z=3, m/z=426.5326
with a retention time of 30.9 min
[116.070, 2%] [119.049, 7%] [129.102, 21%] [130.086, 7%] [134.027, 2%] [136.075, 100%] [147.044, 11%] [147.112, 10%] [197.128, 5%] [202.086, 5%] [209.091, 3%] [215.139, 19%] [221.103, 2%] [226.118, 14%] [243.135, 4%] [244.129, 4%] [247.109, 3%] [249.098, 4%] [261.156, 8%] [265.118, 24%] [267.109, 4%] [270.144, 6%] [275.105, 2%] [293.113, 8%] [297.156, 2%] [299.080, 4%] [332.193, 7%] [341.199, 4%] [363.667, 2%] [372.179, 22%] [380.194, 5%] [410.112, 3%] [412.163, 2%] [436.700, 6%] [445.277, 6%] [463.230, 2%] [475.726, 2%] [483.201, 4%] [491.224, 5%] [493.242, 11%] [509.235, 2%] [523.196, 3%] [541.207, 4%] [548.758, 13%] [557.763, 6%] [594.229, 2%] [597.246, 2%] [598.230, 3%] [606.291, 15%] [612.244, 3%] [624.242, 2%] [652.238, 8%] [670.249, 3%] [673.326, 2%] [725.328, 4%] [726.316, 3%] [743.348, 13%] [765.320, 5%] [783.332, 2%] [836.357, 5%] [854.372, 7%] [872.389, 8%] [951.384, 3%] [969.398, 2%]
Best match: YEIEHC[+58.0055]LANK
Estimated confidence: confident
Alternatives: nothing close
Mods: carboxymethylation on C6
Elemental formula: C55H84N14O19S
Calculated monoisotopic mass: 1276.5758 Da
Error: +0.1 ppm
Explained intensity: 72%
Backbone bonds with an ion: 9 of 9
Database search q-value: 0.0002
Protein: Alpha-2-macroglobulin (A2M, Q7SIH1)
Residues: 558-567
Taxon: Bos taurus
Fragment ions:
[116.070, 2%] [unassigned] [119.049, 7%] [unassigned] [129.102, 21%] [y1-H2O] [130.086, 7%] [y1-NH3] [134.027, 2%] [unassigned] [136.075, 100%] [imm(Y)] [147.044, 11%] [unassigned] [147.112, 10%] [y1] [197.128, 5%] [unassigned] [202.086, 5%] [unassigned] [209.091, 3%] [unassigned] [215.139, 19%] [internal EI-CO] [221.103, 2%] [unassigned] [226.118, 14%] [unassigned] [243.135, 4%] [internal EI] [244.129, 4%] [y2-NH3] [247.109, 3%] [unassigned] [249.098, 4%] [internal EH-H2O] [261.156, 8%] [y2] [265.118, 24%] [a2] [267.109, 4%] [internal EH] [270.144, 6%] [unassigned] [275.105, 2%] [b2-H2O] [293.113, 8%] [b2] [297.156, 2%] [unassigned] [299.080, 4%] [internal HC[+58.0055]] [332.193, 7%] [y3] [341.199, 4%] [unassigned] [363.667, 2%] [y6-NH3++] [372.179, 22%] [y6++] [380.194, 5%] [internal IEH] [410.112, 3%] [unassigned] [412.163, 2%] [internal HC[+58.0055]L] [436.700, 6%] [y7++] [445.277, 6%] [y4] [463.230, 2%] [unassigned] [475.726, 2%] [unassigned] [483.201, 4%] [internal HC[+58.0055]LA] [491.224, 5%] [unassigned] [493.242, 11%] [y8++] [509.235, 2%] [internal EIEH] [523.196, 3%] [unassigned] [541.207, 4%] [internal IEHC[+58.0055]] [548.758, 13%] [y9-H2O++] [557.763, 6%] [y9++] [594.229, 2%] [unassigned] [597.246, 2%] [unassigned] [598.230, 3%] [unassigned] [606.291, 15%] [y5] [612.244, 3%] [unassigned] [624.242, 2%] [unassigned] [652.238, 8%] [unassigned] [670.249, 3%] [unassigned] [673.326, 2%] [unassigned] [725.328, 4%] [unassigned] [726.316, 3%] [y6-NH3] [743.348, 13%] [y6] [765.320, 5%] [unassigned] [783.332, 2%] [unassigned] [836.357, 5%] [unassigned] [854.372, 7%] [unassigned] [872.389, 8%] [y7] [951.384, 3%] [unassigned] [969.398, 2%] [unassigned]

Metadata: Source species: Homo sapiens. Experimental condition: strain: adipose-derived mesenchymal stromal cells; material: conditioned medium; treatment: none (resting); extract: proteins retained on 3 kDa filter. Digest: trypsin. The mass spectrometer used for acquisition was Orbitrap Fusion.